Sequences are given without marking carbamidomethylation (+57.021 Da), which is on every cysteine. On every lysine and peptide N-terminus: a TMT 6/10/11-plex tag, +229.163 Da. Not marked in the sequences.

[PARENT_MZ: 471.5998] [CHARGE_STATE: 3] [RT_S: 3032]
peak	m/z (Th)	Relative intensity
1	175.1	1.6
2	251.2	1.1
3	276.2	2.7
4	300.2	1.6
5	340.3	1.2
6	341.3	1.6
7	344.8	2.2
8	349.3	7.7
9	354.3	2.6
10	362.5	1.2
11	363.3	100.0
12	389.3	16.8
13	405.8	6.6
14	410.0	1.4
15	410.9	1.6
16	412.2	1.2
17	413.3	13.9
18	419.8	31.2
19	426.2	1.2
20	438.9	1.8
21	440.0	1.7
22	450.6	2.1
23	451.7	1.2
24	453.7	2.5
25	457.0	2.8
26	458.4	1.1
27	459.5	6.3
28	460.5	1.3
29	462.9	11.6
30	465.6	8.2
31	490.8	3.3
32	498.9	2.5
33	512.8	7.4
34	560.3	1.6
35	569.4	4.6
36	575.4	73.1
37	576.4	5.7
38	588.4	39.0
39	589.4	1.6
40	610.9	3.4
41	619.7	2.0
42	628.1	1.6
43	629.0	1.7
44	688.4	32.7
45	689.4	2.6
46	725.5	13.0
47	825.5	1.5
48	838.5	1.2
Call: TGAEHLWLTR (confident)
Formula: C61[13C]4H102N17[15N]O17
Calculated monoisotopic mass: 1411.7775 Da
Bond coverage: 6 of 9
Precursor neutral mass: 1411.778 Da
Stretches of unproven order: T1-A3, T9-R10
Matched peaks:
mz,ion
276.2,y2
389.3,y3
575.4,y4
688.4,y5
344.8,y5^2
825.5,y6
413.3,y6^2
459.5,b3
588.4,b4
725.5,b5
363.3,b5^2
838.5,b6
419.8,b6^2
512.8,b7^2
569.4,b8^2
354.3,b5-18^2
610.9,b9-18^2
465.6,parent-18^3
460.5,b3 13C
576.4,y4 13C
589.4,b4 13C
689.4,y5 13C

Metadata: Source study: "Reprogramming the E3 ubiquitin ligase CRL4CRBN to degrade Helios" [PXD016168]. In terms of species, the sample is from Homo sapiens. Enzymatic digestion was performed using trypsin. Instrument used: Orbitrap Fusion Lumos. Fragmentation used: CID. Expect fragment mass errors of up to 0.5 m/z.